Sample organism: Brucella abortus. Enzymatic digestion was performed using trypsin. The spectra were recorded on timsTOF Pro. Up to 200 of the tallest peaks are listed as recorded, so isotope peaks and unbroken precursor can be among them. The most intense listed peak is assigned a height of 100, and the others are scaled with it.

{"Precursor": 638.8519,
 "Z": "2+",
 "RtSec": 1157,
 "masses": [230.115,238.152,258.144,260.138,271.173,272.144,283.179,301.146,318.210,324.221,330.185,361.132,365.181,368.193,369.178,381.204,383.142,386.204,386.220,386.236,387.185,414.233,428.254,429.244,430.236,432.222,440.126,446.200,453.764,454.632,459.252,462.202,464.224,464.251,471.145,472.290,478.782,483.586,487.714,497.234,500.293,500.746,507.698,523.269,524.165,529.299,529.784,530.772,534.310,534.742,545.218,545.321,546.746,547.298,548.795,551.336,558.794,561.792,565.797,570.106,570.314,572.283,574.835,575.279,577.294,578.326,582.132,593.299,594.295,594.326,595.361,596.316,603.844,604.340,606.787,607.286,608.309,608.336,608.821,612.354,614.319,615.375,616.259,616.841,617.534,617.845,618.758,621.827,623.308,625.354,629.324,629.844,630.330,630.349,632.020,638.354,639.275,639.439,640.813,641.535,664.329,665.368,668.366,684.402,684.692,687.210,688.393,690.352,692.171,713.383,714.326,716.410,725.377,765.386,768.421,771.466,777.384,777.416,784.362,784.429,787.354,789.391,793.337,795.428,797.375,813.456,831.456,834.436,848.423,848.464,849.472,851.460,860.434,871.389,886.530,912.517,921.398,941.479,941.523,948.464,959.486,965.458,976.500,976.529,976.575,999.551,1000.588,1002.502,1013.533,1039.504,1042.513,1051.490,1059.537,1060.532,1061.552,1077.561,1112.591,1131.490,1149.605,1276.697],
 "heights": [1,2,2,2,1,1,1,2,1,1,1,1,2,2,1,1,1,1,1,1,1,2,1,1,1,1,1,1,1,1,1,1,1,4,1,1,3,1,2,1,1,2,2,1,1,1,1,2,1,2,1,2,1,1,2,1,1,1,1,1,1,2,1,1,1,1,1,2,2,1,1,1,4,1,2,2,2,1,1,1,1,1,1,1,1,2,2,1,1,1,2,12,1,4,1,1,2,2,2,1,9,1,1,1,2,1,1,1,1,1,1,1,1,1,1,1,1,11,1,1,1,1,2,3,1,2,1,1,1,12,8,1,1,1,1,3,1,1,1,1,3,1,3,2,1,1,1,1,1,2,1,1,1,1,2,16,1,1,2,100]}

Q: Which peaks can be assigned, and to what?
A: y3 +SMK 365.181, y4 +V 464.251, y5 +E 593.299, y6 +A 664.329, y7 +L 777.416, y8 +A 848.464, y9 +Q 976.500, y10 +T 1077.561, b4 429.244, b7 +ALA 684.402, b8 +E 813.456, b9 +V 912.517, b10 +S 999.551, b11(2+) +M 565.797, y5-H2O 575.279, y9-NH3 959.486, y10-H2O 1059.537, y10-NH3(2+) 530.772, y11-H2O(2+) 594.326, b3-H2O 283.179, b6-H2O 595.361, b8-H2O 795.428, b11-H2O 1112.591, precursor-H2O(2+) 629.844, precursor 1276.697, internal-AEVS 387.185, internal-TQAL 414.233, precursor-H2O(2+) 13C 630.349, y8 13C 849.472, y10-H2O 13C 1060.532

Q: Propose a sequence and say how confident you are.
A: AKTQALAEVSMK, 99%

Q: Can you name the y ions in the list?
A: y3, y4, y5, y6, y7, y8, y9 and y10.

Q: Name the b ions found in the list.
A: b4, b7, b8, b9, b10 and b11.

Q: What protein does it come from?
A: Chaperone protein DnaK (dnaK, Q57AD7), residues 581 to 592.

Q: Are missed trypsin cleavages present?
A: The enzyme failed to cut after K2, giving a count of 1.